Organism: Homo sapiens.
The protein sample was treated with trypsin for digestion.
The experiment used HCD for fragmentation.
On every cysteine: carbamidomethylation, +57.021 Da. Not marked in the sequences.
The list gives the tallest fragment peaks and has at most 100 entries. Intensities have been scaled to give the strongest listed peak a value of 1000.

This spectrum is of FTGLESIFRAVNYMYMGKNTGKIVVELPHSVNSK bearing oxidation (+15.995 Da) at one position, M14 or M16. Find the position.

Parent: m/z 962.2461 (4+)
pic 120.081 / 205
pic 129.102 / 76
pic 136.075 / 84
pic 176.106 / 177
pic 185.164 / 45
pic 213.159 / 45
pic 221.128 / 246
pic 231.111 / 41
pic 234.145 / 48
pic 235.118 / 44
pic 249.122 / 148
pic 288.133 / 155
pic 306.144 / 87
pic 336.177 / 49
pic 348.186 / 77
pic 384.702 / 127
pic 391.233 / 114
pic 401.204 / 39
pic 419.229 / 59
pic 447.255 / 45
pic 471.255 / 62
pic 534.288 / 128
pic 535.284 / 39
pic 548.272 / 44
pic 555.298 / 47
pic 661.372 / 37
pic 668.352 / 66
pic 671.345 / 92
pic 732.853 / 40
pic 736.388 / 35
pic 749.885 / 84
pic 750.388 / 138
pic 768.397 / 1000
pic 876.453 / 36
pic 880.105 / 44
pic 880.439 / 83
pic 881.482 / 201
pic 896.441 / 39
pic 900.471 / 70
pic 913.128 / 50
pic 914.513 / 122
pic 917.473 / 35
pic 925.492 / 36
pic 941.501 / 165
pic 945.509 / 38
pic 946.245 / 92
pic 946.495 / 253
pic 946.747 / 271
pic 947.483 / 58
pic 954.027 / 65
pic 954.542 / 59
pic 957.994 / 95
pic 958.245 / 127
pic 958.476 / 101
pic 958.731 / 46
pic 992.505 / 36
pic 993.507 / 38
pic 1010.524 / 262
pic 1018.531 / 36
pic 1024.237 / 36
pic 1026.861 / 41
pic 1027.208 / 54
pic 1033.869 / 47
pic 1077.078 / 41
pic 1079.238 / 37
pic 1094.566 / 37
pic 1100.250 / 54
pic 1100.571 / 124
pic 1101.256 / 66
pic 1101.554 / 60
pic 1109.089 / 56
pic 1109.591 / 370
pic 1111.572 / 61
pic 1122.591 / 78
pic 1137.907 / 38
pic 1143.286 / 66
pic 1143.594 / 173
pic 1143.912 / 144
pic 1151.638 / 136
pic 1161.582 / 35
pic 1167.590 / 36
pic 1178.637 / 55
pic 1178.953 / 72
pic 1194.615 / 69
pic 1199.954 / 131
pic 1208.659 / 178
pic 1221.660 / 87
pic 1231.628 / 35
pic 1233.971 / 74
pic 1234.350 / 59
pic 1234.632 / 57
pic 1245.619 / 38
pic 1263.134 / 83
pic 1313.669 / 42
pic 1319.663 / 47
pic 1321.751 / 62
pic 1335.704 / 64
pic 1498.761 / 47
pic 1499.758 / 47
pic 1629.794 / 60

A modification at M16 accounts for y20++ at 1109.089 and b14 at 1629.794, whereas one at M14 does not. The site is M16, that is, FTGLESIFRAVNYMYM[Oxidation]GKNTGKIVVELPHSVNSK.

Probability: 95%
Assignments:
* 768.397 = y7
* 1109.591 = y10
* 946.747 = precursor-CH4SO++++ 2nd isotope
* 1010.524 = y9
* 946.495 = precursor-CH4SO++++ isotope
* 221.128 = a2
* 120.081 = imm. F
* 881.482 = y8
* 1208.659 = y11
* 288.133 = b3-H2O
* 249.122 = b2
* 750.388 = y7-H2O
* 1199.954 = y32+++
* 534.288 = y5
* 384.702 = y7++
* 958.245 = precursor-NH3++++ isotope
* 1100.571 = y20-NH3++
* 391.233 = a4
* 957.994 = precursor-NH3++++
* 671.345 = y6
* 946.245 = precursor-CH4SO++++
* 306.144 = b3
* 1221.660 = b11
* 136.075 = imm. Y
* 749.885 = b13++
* 880.439 = b23+++ isotope
* 1263.134 = b22++
* 1122.591 = b10
* 348.186 = y3
* 129.102 = y1-H2O
* 1233.971 = b33+++
* 668.352 = b12++
* 954.027 = y18++
* 1335.704 = b12
* 1321.751 = y12
* 1629.794 = b14
* 419.229 = b4
* 1109.089 = y20++
* 1100.250 = y29+++
* 913.128 = b24+++
* 336.177 = y6++
* 234.145 = y2
* 1499.758 = b13 isotope
* 1498.761 = b13
* 1319.663 = b23++
* 555.298 = y10++
* 185.164 = internal IV-CO
* 447.255 = y4
* 213.159 = internal IV
* 235.118 = internal PH
* 548.272 = b5
* 880.105 = b23+++
* 1026.861 = b27+++
* 231.111 = b2-H2O
* 401.204 = internal TGLE
* 993.507 = y9-NH3
* 945.509 = y18-NH3++
* 661.372 = y12++
* 992.505 = y9-H2O